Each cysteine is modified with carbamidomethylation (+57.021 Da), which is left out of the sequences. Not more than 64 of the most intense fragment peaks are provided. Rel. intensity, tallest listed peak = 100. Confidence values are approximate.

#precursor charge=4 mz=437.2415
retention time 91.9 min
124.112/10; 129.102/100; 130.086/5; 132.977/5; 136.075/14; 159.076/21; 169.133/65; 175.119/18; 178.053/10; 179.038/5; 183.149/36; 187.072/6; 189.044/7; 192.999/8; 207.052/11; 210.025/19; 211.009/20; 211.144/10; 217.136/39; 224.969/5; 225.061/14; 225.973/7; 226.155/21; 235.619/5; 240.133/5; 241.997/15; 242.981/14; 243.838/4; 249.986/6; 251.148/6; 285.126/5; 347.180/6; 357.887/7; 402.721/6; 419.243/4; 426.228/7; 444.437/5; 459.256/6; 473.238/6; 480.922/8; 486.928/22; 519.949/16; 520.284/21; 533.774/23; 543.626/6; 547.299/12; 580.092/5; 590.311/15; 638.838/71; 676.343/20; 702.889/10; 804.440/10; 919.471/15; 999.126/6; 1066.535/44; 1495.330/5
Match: IMPKPIFDKEQLMR, very high, 99%
Calculated mass: 1744.9368 Da | Precursor error: +0.0 ppm | Share of listed intensity explained: 34% | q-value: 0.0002 | Stretches of unproven order: I1-P3, L12-M13
Labelled peaks:
m/z 175.12: y1+
m/z 419.24: y3+
m/z 547.30: y4+
m/z 676.34: y5+
m/z 804.44: y6+
m/z 402.72: y6++
m/z 919.47: y7+
m/z 1066.54: y8+
m/z 533.77: y8++
m/z 590.31: y9++
m/z 638.84: y10++
m/z 426.23: y10+++
m/z 702.89: y11++
m/z 217.14: a2+
m/z 473.24: int. PIFD

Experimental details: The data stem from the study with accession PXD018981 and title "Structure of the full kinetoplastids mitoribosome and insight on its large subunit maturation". Species in the dataset: Leishmania tarentolae and Trypanosoma cruzi cruzi. Proteins were proteolysed with trypsin. Data acquired on Q Exactive.